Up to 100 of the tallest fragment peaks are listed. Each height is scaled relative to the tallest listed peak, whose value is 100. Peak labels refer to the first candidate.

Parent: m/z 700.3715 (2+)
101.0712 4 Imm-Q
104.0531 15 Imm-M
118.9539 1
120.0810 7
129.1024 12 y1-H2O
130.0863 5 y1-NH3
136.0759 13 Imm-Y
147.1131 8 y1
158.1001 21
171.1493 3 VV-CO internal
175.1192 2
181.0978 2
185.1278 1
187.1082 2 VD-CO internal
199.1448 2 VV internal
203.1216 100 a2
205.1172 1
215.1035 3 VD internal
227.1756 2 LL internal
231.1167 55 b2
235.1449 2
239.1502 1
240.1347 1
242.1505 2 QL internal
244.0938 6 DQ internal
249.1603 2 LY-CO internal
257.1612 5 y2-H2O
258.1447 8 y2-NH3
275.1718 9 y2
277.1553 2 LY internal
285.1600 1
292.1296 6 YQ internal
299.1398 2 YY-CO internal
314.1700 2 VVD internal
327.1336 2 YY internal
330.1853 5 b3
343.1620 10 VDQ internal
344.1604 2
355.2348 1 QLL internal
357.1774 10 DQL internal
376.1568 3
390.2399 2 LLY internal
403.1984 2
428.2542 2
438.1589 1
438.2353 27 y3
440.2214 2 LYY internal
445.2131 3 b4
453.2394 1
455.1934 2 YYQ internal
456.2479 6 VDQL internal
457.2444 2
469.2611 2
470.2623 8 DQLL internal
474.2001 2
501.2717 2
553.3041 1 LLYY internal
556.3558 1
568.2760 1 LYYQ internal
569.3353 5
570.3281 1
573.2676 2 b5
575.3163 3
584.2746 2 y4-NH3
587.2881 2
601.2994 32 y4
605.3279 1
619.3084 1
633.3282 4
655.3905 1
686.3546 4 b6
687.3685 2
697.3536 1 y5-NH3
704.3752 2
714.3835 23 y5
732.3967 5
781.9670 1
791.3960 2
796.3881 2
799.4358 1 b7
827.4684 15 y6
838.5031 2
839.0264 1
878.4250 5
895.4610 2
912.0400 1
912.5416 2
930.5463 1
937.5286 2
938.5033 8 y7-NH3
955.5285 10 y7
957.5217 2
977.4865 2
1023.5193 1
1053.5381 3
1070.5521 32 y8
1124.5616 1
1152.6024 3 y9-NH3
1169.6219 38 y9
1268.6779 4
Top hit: MVVDQLLYYQK
Est. probability: 0.99
Competing matches: none in contention
PTMs: none; Matched intensity: 81%; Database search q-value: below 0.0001; Protein: Tryptophan--tRNA ligase (trpS, Q6LWW2); Residues: 81-91; Protein's organism: Methanococcus maripaludis; Stretches of unproven order: M1-V2
Looks chimeric with: IKLRPLVAAEKDDLLFVSSEESAIR [z=4] - 175.1192 is y1, 575.3163 is y5, 791.3960 is y7, 878.4250 is y8, 977.4865 is y9, 1124.5616 is y10

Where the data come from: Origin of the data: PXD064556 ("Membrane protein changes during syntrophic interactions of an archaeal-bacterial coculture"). Species listed for the study: Nitratidesulfovibrio vulgaris str. Hildenborough and Methanococcus maripaludis S2. Recorded for this sample: treatment: monoculture; material: whole cells; medium: CCMA medium, anaerobic, 37 °C; time: stationary phase. Peptides were produced with trypsin as the protease. Setup: Orbitrap Exploris 480, HCD.